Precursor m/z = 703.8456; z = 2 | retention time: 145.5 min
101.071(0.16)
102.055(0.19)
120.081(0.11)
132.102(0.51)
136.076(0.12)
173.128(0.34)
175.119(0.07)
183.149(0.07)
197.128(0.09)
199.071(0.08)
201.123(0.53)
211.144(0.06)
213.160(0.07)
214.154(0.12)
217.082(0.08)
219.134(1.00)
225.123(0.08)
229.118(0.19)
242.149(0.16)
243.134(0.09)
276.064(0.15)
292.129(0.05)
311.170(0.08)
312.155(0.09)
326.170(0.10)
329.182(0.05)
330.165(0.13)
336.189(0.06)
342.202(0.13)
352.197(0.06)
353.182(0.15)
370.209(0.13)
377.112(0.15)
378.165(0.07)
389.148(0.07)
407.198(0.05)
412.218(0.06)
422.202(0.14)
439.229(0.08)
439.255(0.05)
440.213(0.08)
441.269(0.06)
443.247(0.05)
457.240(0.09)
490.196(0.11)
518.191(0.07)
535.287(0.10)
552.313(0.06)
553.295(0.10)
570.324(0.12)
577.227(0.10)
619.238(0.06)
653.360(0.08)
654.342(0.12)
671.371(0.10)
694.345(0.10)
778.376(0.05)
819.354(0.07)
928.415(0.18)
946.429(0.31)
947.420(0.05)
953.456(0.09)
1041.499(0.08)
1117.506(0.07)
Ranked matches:
1) QLQSLTC[Carbamidomethyl]DLESL (0.99)
PTMs: carbamidomethylation on C7 | Calculated monoisotopic mass: 1405.6759 Da | Protein match: Glial fibrillary acidic protein (GFAP, P14136) | Location: 288-299 | Termini: one end was not made by the enzyme
Labelled peaks:
132.102  y1
219.134  y2
242.149  b2
370.209  b3
457.240  b4
570.324  b5
671.371  b6
946.429  b8
201.123  y2-H2O
330.165  y3-H2O
443.247  y4-H2O
819.354  y7-H2O
225.123  b2-NH3
352.197  b3-H2O
353.182  b3-NH3
439.229  b4-H2O
440.213  b4-NH3
552.313  b5-H2O
553.295  b5-NH3
653.360  b6-H2O
654.342  b6-NH3
928.415  b8-H2O
1041.499  b9-H2O
101.071  a1
214.154  a2
199.071  ES-H2O internal
217.082  ES internal
229.118  DL internal
243.134  LE internal
276.064  C[Carbamidomethyl]D internal
311.170  LQS-H2O internal
329.182  LQS internal
377.112  TC[Carbamidomethyl]D internal
389.148  C[Carbamidomethyl]DL internal
490.196  LTC[Carbamidomethyl]D internal
518.191  C[Carbamidomethyl]DLE internal
102.055  Imm-E

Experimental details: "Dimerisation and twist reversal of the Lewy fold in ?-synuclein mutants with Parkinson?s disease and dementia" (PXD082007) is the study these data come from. Taxonomy: Homo sapiens. Conditions of this sample: material: brain; extract: sarkosyl-insoluble fraction; clinical group: Parkinson's disease; method: label-free LC-MS/MS, Q Exactive Plus. The proteins had been digested by trypsin. Fragmentation mode: HCD.